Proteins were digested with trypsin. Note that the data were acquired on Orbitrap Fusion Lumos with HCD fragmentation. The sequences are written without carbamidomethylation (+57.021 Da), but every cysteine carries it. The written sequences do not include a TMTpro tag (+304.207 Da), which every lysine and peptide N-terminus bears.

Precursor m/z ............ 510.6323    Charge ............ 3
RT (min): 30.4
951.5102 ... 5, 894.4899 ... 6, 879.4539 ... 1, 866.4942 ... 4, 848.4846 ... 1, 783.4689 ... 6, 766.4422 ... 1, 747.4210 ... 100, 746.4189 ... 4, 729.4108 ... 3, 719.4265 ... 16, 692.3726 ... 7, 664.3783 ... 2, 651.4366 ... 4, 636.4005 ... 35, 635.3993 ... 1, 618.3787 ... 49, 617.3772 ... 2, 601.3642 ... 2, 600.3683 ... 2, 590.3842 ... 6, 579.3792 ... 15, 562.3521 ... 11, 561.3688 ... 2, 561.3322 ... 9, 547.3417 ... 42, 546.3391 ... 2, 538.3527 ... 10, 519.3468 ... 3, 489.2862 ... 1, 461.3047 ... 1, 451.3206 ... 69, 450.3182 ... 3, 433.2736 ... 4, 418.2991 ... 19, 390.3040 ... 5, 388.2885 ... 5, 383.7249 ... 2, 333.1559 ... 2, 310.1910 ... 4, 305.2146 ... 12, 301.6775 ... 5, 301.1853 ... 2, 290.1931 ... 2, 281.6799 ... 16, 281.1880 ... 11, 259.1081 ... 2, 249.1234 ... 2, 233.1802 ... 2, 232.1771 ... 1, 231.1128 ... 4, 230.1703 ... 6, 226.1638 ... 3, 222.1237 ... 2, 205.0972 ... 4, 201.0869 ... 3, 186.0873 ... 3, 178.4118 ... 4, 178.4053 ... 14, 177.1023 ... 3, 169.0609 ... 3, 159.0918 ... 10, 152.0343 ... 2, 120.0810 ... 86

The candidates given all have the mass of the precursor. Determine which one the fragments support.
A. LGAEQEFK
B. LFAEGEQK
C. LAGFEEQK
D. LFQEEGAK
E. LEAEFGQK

E fits best.

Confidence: firm
What each peak is:
- 451.32: y1
- 226.16: y1++
- 579.38: y2
- 290.19: y2++
- 636.40: y3
- 783.47: y4
- 418.30: b1
- 547.34: b2
- 618.38: b3
- 747.42: b4
- 894.49: b5
- 951.51: b6
- 561.37: y2-H2O
- 562.35: y2-NH3
- 281.68: y2-NH3++
- 310.19: y3-NH3++
- 766.44: y4-NH3
- 383.72: y4-NH3++
- 600.37: b3-H2O
- 729.41: b4-H2O
- 390.30: a1
- 519.35: a2
- 590.38: a3
- 719.43: a4
- 866.49: a5
- 177.10: internal FG-CO
- 186.09: internal GQ
- 201.09: internal EA
- 205.10: internal FG
- 333.16: internal FGQ
- 120.08: immonium F
- 305.21: whole tag